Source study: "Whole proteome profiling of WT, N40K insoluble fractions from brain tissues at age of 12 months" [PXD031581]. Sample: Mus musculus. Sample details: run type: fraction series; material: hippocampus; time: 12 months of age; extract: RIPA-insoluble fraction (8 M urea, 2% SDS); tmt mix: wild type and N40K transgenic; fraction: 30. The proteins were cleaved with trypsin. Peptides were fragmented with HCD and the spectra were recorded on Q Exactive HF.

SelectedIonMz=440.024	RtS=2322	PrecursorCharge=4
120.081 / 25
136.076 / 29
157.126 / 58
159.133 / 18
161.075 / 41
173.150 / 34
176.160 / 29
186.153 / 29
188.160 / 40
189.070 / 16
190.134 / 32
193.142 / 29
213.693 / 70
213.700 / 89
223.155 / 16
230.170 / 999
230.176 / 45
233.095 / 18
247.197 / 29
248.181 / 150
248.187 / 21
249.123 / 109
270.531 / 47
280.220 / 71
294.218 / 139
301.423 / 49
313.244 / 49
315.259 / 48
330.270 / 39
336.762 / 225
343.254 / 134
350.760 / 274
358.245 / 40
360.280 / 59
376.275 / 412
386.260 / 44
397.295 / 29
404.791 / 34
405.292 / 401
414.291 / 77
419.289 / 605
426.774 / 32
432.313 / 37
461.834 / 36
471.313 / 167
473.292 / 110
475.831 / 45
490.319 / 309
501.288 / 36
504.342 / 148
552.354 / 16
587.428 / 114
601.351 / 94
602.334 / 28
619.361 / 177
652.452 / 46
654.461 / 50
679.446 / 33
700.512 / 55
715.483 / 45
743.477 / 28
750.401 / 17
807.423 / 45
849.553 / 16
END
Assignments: 376.275 y1 +K[TMT6plex]; 490.319 y2 +N; 619.361 y3 +E; 750.401 y4 +M; 807.423 y5 +G; 587.428 b1 +[TMT6plex]-K[TMT6plex]; 294.218 b1²⁺; 700.512 b2 +L; 350.760 b2²⁺; 419.289 b3²⁺ +H; 475.831 b4²⁺ +I; 504.342 b5²⁺ +G; 473.292 y2-NH3; 601.351 y3-H2O; 602.334 y3-NH3; 161.075 internal GM-CO; 189.070 internal GM; 230.170 cleaved tag
First choice: [TMT6plex]-K[TMT6plex]LHIGMENK[TMT6plex]
Conf.: almost certain, 99%
Mods: a TMT 6/10/11-plex tag on the N-terminus, a TMT 6/10/11-plex tag on K1 and a TMT 6/10/11-plex tag on K9 | Formula: C70[13C]12H140N17[15N]3O19S | Monoisotopic mass: 1756.0638 Da | Cleavages seen: 8 of 8 | Protein match: Unconventional myosin-Va (Myo5a, Q99104) | Taxon: Mus musculus | Precursor neutral mass: 1756.067 Da | Residues whose order the peaks leave open: none